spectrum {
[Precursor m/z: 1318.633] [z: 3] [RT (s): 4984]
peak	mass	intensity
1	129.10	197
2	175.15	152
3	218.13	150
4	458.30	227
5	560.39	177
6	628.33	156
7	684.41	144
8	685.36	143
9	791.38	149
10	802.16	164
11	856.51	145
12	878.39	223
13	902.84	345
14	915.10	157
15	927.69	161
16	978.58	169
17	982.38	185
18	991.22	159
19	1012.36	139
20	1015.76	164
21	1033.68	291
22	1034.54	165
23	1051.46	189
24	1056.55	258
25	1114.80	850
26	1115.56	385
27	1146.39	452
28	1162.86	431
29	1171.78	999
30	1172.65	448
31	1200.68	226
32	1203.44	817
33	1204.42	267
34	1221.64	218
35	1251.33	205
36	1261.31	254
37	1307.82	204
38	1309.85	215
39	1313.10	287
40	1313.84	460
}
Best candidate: KQNSLLSEGQDYELEEVQHIPQSYFSNMVNVEAK 0.90
PTMs: none; Formula: C172H265N45O60S; Matched intensity: 31%; Bonds covered: 9 of 33; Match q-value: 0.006; Residues the ladder does not order: K1-S4, S7-D11, Y12-V17, Q18-H19, I20-Q22, S23-V29, N30-V31, A33-K34
Fragment ions: 1114.80 (b19++) | 1203.44 (b31+++) | 1313.10 (prec-H2O+++) | 458.30 (b4) | 1200.68 (b11) | 129.10 (b2++ or y1-H2O) | 982.38 (b17++) | 560.39 (y5) | 218.13 (y2) | 856.51 (b22+++) | 684.41 (b6)

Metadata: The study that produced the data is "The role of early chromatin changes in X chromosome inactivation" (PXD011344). Derived from Mus musculus. Recorded for this sample: strain: TX1072 female embryonic stem cell line or derived clone; material: embryonic stem cell nuclear extract; extract: anti-FLAG immunoprecipitation, on-bead digest. Cleavage enzyme: trypsin. Instrument: Orbitrap Fusion (fragmentation by HCD). Low-resolution MS/MS; allow 0.5 m/z on fragment masses.